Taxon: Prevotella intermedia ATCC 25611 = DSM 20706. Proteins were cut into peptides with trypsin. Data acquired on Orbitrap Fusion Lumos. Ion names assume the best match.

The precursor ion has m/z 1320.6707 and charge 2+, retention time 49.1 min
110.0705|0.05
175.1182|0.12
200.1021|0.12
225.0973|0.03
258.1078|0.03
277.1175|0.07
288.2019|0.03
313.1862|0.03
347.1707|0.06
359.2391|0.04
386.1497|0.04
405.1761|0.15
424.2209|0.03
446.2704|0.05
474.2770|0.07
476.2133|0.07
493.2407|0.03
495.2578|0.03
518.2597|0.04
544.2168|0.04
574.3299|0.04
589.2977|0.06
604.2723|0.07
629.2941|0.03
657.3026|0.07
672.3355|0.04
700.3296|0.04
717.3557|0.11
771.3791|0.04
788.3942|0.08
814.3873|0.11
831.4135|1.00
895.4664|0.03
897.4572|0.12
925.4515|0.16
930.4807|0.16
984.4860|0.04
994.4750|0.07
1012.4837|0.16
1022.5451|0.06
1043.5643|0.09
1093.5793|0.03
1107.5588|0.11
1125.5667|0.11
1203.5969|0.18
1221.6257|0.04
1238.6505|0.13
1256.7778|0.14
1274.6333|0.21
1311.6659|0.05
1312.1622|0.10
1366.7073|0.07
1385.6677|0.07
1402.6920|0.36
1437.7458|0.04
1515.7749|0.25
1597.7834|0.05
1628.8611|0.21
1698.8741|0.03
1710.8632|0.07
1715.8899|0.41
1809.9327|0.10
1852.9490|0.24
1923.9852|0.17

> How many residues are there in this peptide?
The peptide is 23 residues long.

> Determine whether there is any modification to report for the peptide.
Yes, report carbamidomethylation on C14 and carbamidomethylation on C18.

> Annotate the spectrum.
y1 +R (175.1182), y2 +I (288.2019), y3 +A (359.2391), y4 +S (446.2704), y5 +Q (574.3299), y7 +PC(+57.02) (831.4135), y8 +V (930.4807), y9 +L (1043.5643), y10 +C(+57.02) (1203.5969), y11 +A (1274.6333), y12 +Q (1402.6920), y13 +I (1515.7749), y14 +L (1628.8611), y15 +S (1715.8899), y16 +H (1852.9490), y17 +A (1923.9852), b2 +AQ (200.1021), b3 +F (347.1707), b4 +E (476.2133), b5 +Q (604.2723), b6 +L (717.3557), b7 +A (788.3942), b8 +H (925.4515), b9 +S (1012.4837), b10 +L (1125.5667), b11 +I (1238.6505), b12 +Q (1366.7073), b13 +A (1437.7458), b14 +C(+57.02) (1597.7834), b15 +L (1710.8632), b16 +V (1809.9327), y7-17 (814.3873), y12-17 (1385.6677), y15-17 (1698.8741), b6-17 (700.3296), b9-18 (994.4750), b10-18 (1107.5588), b11-17 (1221.6257), a8 (897.4572), a9 (984.4860), prec-18^2 (1311.6659), prec-17^2 (1312.1622), int HS (225.0973), int EQ (258.1078), int FE (277.1175), int QLA (313.1862), int PC(+57.02)Q (386.1497), int QFE (405.1761), int FEQL (518.2597), int PC(+57.02)QSA (544.2168), int PC(+57.02)QSAI (657.3026), immonium H (110.0705)

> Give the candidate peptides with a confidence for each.
1. AQFEQLAHSLIQAC(+57.02)LVPC(+57.02)QSAIR, high, 99%

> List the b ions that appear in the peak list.
b2, b3, b4, b5, b6, b7, b8, b9, b10, b11, b12, b13, b14, b15 and b16.

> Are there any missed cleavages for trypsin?
It has none.

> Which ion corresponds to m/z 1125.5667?
m/z 1125.5667 is identified as b10, representing the first 10 residues (AQFEQLAHSL), charge 1+.